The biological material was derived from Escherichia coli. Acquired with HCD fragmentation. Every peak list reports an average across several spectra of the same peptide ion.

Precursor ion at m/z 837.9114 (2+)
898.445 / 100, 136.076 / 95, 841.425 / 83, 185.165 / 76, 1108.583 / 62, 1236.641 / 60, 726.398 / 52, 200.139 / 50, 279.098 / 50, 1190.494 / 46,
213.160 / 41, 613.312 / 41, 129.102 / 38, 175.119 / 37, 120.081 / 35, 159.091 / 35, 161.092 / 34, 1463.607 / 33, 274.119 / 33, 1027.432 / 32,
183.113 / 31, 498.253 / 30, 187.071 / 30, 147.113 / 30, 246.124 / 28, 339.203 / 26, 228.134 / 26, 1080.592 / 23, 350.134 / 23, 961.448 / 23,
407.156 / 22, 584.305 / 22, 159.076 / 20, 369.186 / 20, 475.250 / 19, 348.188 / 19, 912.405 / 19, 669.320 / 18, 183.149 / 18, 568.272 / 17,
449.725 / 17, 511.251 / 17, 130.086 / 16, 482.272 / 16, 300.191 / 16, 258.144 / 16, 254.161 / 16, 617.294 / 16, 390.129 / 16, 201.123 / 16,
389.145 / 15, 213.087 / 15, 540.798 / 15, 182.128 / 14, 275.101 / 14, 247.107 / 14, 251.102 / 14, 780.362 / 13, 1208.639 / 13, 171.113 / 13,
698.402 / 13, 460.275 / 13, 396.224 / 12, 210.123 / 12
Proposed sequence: RPDLMIDGPLQYDAA [99%]
Theoretical neutral mass: 1673.8083 Da; Protein: Phosphate acetyltransferase (pta, P0A9M8); Location: 616-630; Organism: Escherichia coli; Order not fixed by the main ion series: R1-P2, Y12-D13
Annotation: Imm-Y 136.076 | y2 161.092 | b2 254.161 | internal PLQ 339.203 | internal YDA 350.134 | b3 369.186 | internal GPLQ 396.224 | internal QYD 407.156 | b8++ 449.725 | b4 482.272 | b9++ 498.253 | b5 613.312 | internal PLQYD 617.294 | a6 698.402 | b6 726.398 | b7 841.425 | b8 898.445 | a10 1080.592 | b10 1108.583 | a11 1208.639 | b11 1236.641